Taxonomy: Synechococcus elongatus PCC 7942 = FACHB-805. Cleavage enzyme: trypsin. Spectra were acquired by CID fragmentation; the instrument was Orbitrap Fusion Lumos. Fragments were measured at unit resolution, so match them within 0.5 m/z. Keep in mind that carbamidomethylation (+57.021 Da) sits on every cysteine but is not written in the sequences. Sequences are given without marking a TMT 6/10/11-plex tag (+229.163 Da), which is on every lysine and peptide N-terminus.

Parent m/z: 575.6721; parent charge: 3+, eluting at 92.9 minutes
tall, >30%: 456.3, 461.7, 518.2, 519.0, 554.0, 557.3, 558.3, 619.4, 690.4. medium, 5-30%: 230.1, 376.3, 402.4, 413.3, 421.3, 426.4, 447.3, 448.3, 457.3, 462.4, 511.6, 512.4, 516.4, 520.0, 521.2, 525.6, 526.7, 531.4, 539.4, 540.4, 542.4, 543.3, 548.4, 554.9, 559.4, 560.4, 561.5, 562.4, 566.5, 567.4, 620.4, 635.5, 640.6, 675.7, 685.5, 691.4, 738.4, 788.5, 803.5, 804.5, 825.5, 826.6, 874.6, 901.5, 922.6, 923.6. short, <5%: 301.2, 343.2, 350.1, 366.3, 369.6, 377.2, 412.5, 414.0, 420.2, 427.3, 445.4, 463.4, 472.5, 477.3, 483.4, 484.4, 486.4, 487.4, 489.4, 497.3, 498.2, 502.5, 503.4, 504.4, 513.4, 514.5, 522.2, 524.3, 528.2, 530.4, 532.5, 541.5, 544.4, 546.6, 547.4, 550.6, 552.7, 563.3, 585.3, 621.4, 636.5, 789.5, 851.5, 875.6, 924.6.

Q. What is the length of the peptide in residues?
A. The peptide has 13 residues.

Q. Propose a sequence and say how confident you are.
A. TLM(ox)FLAIAYPALR, 98%

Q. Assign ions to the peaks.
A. 426.4 [b5++ or b2-H2O+], 456.3 [y4+], 457.3 [y4+ 13C], 461.7 [b6++], 518.2 [b7++], 554.0 [b8++], 619.4 [y5+], 620.4 [y5+ 13C], 635.5 [b9++], 690.4 [y6+], 691.4 [y6+ 13C], 738.4 [b4+], 803.5 [y7+], 804.5 [y7+ 13C], 851.5 [b5+], 874.6 [y8+], 875.6 [y8+ 13C], 922.6 [b6+], 923.6 [b6+ 13C]

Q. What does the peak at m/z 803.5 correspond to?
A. The peak at m/z 803.5 is assigned to y7+, which represents the last 7 residues (IAYPALR), charge 1+.

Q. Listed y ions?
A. y4, y5, y6, y7 and y8.